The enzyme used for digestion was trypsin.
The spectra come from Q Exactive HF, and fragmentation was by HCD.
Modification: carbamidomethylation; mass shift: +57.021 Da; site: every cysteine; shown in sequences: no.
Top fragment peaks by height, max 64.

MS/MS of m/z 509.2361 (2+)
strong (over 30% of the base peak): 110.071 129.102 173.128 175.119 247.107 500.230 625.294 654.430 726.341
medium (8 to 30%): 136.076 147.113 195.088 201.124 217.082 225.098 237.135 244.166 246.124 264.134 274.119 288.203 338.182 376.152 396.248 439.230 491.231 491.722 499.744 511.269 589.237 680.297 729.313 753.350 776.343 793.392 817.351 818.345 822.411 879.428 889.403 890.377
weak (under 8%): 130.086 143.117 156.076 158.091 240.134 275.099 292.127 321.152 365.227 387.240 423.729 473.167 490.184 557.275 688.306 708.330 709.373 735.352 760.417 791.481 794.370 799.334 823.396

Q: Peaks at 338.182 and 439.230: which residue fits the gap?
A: Between the peaks lies a gap of 101.048, matching threonine (T), for which the residue mass is 101.048.

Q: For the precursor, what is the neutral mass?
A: 1016.458 Da, i.e. (m/z − 1.00728) × 2.

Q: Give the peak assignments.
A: 175.119: y1, 338.182: y2, 439.230: y3, 625.294: y5, 726.341: y6, 889.403: y7, 292.127: b2, 158.091: y1-NH3, 321.152: y2-NH3, 708.330: y6-H2O, 274.119: b2-H2O, 275.099: b2-NH3, 376.152: b3-NH3, 264.134: a2, 500.230: precursor-H2O 2+, 136.076: imm. Y

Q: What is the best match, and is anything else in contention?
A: QYTDATYR - 0.99

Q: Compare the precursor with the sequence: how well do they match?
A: The calculated m/z equals 509.2354; accordingly, the error equals +1.3 ppm.

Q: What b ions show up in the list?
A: b2.

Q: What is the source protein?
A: ferroxidase (CP, A0A8D3DZD5), residues 90 to 97; number of other genes with the same peptide: 2.

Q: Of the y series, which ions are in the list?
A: y1, y2, y3, y5, y6 and y7.